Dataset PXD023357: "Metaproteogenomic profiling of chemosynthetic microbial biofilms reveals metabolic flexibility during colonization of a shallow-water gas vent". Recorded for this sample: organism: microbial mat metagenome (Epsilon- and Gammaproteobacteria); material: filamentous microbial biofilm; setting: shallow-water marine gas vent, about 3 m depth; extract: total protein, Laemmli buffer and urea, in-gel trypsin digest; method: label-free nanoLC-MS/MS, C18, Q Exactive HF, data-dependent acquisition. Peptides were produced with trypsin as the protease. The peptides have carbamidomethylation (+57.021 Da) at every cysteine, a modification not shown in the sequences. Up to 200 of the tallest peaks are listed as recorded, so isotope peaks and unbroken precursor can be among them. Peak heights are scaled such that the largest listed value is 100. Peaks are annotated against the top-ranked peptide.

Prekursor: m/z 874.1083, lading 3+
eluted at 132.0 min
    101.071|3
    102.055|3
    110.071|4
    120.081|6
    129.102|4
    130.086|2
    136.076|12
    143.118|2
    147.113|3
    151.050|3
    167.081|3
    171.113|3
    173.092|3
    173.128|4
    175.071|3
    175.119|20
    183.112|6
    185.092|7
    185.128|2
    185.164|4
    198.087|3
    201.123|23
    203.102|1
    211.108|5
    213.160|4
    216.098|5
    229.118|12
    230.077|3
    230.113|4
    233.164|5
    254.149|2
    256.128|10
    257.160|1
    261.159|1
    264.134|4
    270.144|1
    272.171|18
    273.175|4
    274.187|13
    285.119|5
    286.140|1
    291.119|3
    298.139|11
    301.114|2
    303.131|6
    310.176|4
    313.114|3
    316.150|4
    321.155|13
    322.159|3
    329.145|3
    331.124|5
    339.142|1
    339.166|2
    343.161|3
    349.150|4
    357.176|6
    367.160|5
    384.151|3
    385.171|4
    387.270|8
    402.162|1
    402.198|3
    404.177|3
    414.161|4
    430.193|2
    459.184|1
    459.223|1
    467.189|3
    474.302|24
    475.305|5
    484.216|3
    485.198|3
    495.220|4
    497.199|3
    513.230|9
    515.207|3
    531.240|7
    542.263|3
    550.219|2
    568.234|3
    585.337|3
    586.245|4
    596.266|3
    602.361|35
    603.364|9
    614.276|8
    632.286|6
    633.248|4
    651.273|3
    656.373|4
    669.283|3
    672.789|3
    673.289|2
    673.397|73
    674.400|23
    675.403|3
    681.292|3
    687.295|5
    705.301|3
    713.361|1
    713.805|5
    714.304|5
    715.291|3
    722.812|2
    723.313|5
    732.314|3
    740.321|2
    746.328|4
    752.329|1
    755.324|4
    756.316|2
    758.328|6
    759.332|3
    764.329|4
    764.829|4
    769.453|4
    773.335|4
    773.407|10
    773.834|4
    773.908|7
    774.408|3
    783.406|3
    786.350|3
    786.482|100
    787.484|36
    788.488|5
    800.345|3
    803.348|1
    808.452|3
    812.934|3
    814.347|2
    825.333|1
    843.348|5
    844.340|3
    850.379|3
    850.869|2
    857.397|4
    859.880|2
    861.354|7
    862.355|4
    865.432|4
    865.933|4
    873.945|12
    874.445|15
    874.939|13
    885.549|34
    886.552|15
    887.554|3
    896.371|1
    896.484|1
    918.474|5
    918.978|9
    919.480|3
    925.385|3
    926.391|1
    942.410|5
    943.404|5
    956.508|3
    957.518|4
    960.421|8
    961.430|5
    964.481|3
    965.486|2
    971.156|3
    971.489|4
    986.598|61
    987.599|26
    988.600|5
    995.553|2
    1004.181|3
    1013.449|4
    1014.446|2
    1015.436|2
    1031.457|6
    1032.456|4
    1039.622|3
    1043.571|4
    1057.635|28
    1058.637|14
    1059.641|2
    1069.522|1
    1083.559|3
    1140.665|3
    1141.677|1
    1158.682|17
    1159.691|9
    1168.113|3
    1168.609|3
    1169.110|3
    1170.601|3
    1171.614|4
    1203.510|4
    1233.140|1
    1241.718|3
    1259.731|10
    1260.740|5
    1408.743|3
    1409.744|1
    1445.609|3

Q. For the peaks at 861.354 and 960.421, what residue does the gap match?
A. Gap 99.067: valine (V), residue mass 99.068.

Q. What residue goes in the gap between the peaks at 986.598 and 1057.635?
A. Here the gap is 71.037, a match for alanine (A) with its residue mass of 71.037.

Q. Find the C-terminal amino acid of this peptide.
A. Arginine, i.e. R.

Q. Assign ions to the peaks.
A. 175.119 y1 | 274.187 y2 | 387.270 y3 | 474.302 y4 | 602.361 y5 | 673.397 y6 | 786.482 y7 | 885.549 y8 | 986.598 y9 | 1057.635 y10 | 1158.682 y11 | 1259.731 y12 | 229.118 b2 | 316.150 b3 | 531.240 b5 | 632.286 b6 | 746.328 b7 | 861.354 b8 | 960.421 b9 | 1031.457 b10 | 1203.510 b12 | 257.160 y2-17 | 585.337 y5-17 | 656.373 y6-17 | 769.453 y7-17 | 1039.622 y10-18 | 1140.665 y11-18 | 1241.718 y12-18 | 211.108 b2-18 | 298.139 b3-18 | 385.171 b4-18 | 513.230 b5-18 | 614.276 b6-18 | 843.348 b8-18 | 942.410 b9-18 | 943.404 b9-17 | 1013.449 b10-18 | 1445.609 b15-17 | 102.055 a1 | 201.123 a2 | 143.118 internal-VA-28 | 171.113 internal-VA | 173.092 internal-TA | 175.071 internal-SS | 185.092 internal-TT-18 | 185.128 internal-LA | 185.164 internal-VL-28 | 198.087 internal-SQ-18 | 203.102 internal-TT | 213.160 internal-VL | 216.098 internal-SQ | 230.077 internal-ND | 230.113 internal-QT | 285.119 internal-SSQ-18 | 286.140 internal-DVA | 301.114 internal-AGDG | 303.131 internal-SSQ | 313.114 internal-TND-18 | 329.145 internal-NDV | 331.124 internal-TND | 343.161 internal-DVAG | 402.198 internal-VSSQ | 404.177 internal-SSQT | 430.193 internal-TNDV | 459.184 internal-QTND | 101.071 immonium Q | 475.305 y4 iso1 | 603.364 y5 iso1 | 674.400 y6 iso1 | 675.403 y6 iso2 | 787.484 y7 iso1 | 788.488 y7 iso2 | 862.355 b8 iso1 | 886.552 y8 iso1 | 887.554 y8 iso2 | 961.430 b9 iso1 | 987.599 y9 iso1 | 988.600 y9 iso2 | 1014.446 b10-18 iso1 | 1032.456 b10 iso1 | 1058.637 y10 iso1 | 1059.641 y10 iso2 | 1141.677 y11-18 iso1 | 1159.691 y11 iso1 | 1260.740 y12 iso1

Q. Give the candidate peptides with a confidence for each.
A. EVSSQTNDVAGDGTTTATVLAQSIVR
ID confidence: 0.99

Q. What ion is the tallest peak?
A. It is y7 at m/z 786.482: the last 7 residues (LAQSIVR), charge 1+.

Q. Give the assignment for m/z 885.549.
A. Peak m/z 885.549 -> y8: the last 8 residues (VLAQSIVR), charge 1+.

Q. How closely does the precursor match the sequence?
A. The calculated m/z equals 874.1069; accordingly, the error equals +1.6 ppm.